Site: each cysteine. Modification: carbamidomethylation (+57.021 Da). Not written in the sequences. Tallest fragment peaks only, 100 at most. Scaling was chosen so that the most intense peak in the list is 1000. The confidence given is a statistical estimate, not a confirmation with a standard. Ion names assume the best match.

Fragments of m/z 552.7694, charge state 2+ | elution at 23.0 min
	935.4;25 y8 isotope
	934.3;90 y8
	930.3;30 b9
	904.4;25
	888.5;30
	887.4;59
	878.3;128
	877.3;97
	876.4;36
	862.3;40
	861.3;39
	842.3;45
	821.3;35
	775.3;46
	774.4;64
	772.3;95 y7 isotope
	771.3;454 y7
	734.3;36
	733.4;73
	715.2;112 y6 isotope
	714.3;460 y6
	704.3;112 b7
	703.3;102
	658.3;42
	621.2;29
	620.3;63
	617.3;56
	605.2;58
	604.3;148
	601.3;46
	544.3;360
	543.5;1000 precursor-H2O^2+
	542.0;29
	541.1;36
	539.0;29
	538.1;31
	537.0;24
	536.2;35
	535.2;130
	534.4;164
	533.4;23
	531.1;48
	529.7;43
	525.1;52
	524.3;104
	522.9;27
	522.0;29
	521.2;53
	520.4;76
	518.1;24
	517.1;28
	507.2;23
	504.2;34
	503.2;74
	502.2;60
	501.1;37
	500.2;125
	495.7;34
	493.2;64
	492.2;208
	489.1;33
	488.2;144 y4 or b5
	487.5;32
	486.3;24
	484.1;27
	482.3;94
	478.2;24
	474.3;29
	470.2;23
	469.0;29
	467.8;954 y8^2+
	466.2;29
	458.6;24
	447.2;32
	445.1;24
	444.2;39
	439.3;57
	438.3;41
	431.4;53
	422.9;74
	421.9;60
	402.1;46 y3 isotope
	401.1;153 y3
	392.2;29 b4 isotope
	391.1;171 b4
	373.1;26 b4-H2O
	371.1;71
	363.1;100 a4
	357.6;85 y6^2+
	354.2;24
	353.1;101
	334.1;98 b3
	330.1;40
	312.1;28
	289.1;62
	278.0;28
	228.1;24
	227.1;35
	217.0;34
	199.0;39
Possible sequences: {"LGYGPESPER": "firm, 99%"}
Calculated monoisotopic mass: 1103.5247 Da; Mass error: -0.4 ppm; Bond coverage: 5 of 9; Neutral mass: 1103.524 Da; Peptide ends: one end was not made by the enzyme

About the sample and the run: The measurements used Orbitrap Fusion ETD as the mass spectrometer and CID for fragmentation. Fragment tolerance: 0.5 m/z. Sample: chemically synthesised peptides.